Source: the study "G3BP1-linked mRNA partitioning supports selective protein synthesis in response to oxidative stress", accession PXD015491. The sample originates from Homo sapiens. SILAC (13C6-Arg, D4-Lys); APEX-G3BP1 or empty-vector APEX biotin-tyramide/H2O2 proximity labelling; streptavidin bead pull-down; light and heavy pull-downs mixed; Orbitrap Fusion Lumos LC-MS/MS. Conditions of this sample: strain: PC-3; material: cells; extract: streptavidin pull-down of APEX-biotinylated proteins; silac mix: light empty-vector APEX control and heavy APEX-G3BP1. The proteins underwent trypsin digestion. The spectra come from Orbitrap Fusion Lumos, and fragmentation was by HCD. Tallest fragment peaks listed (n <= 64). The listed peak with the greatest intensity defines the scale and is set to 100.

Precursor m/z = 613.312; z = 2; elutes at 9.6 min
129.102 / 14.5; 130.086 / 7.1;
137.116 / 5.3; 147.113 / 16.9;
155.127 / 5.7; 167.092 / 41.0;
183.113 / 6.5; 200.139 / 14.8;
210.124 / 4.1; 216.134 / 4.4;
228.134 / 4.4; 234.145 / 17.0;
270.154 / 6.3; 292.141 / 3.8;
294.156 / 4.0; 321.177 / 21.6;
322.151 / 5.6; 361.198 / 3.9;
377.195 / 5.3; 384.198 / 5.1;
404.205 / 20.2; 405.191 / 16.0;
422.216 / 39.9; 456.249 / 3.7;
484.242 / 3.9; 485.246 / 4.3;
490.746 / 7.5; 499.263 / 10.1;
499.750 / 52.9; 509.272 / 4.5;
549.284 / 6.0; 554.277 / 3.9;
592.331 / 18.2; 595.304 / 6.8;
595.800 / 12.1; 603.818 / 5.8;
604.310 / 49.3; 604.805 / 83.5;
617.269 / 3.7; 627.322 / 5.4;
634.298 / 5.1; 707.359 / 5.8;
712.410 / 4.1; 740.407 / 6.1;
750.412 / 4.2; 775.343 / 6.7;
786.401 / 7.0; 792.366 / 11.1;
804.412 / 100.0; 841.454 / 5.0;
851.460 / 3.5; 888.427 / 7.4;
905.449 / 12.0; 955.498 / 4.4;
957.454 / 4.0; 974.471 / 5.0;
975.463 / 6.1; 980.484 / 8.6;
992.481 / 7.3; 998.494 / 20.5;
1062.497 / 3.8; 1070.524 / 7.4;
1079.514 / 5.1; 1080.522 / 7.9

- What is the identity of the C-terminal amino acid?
  K = lysine.

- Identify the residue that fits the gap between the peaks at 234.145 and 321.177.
  The difference is 87.032, which corresponds to serine (S), residue mass 87.032.

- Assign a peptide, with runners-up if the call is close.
  * QVH(+57.02)PDTGISSK: fairly high, 90%

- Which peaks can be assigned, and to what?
  y1-H2O = 129.102 | y1-NH3 = 130.086 | y1 = 147.113 | a2 = 200.139 | b2-H2O = 210.124 | y2-H2O = 216.134 | b2 = 228.134 | y2 = 234.145 | internal H(+57.02)P = 292.141 | internal VH(+57.02) = 294.156 | y3 = 321.177 | b3-H2O = 404.205 | b3-NH3 = 405.191 | b3 = 422.216 | internal PDTGI = 484.242 | y9-H2O++ = 490.746 | y9++ = 499.750 | y10++ = 549.284 | y6 = 592.331 | parent-H2O++ = 604.310 | parent-NH3++ = 604.805 | b5-NH3 = 617.269 | b5 = 634.298 | y7 = 707.359 | b7-NH3 = 775.343 | y8-H2O = 786.401 | b7 = 792.366 | y8 = 804.412 | b8-NH3 = 888.427 | b8 = 905.449 | b9-H2O = 974.471 | b9-NH3 = 975.463 | y9-H2O = 980.484 | b9 = 992.481 | y9 = 998.494 | b10-NH3 = 1062.497 | b10 = 1079.514

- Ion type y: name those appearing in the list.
  y1, y2, y3, y6, y7, y8, y9 and y10.

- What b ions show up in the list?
  b2, b3, b5, b7, b8, b9 and b10.